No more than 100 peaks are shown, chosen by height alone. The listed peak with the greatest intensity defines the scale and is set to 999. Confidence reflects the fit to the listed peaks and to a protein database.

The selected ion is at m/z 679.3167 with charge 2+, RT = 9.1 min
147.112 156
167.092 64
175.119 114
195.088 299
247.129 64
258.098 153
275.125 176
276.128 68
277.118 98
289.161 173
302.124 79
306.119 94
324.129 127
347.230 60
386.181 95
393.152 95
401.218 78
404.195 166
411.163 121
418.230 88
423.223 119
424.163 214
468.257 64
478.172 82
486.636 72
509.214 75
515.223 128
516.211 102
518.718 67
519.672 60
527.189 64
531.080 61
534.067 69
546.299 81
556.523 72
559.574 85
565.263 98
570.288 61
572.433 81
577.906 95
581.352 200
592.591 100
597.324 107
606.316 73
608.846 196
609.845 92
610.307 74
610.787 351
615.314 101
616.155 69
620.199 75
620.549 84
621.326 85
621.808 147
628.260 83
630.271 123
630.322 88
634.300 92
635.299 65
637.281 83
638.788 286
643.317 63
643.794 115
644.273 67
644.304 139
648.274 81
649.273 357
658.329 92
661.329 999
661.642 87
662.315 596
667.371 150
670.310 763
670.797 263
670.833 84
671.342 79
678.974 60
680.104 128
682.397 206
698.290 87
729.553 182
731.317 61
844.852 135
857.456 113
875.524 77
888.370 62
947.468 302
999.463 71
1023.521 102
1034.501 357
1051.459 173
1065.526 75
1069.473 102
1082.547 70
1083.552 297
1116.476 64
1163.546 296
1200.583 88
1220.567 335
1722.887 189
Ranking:
1. HGESTWNKENR (confidence 99%)
Backbone bonds with an ion: 8 of 10; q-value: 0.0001; Source protein: Phosphoglycerate mutase (PGMII, S8GJT7); Protein positions: 100-110; Species: Toxoplasma gondii; Observed mass: 1356.619 Da; Residues the ladder does not order: T5-W6, K8-E9
Identified fragments: precursor-H2O^2+ 670.31, y8 1034.50, y10^2+ 610.79, y10 1220.57, y7 947.47, b2 195.09, y9 1163.55, precursor-NH3^2+ 670.80, y2 289.16, b9-H2O 1051.46, b3 324.13, b4 411.16, y1 175.12, b9 1069.47, b4-H2O 393.15, b3-H2O 306.12, b6 698.29, y4 546.30, a2 167.09, y5-NH3 643.32

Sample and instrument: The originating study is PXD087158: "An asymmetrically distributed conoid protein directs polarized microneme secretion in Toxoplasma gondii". The specimen is from Toxoplasma gondii ME49. Digestion: trypsin.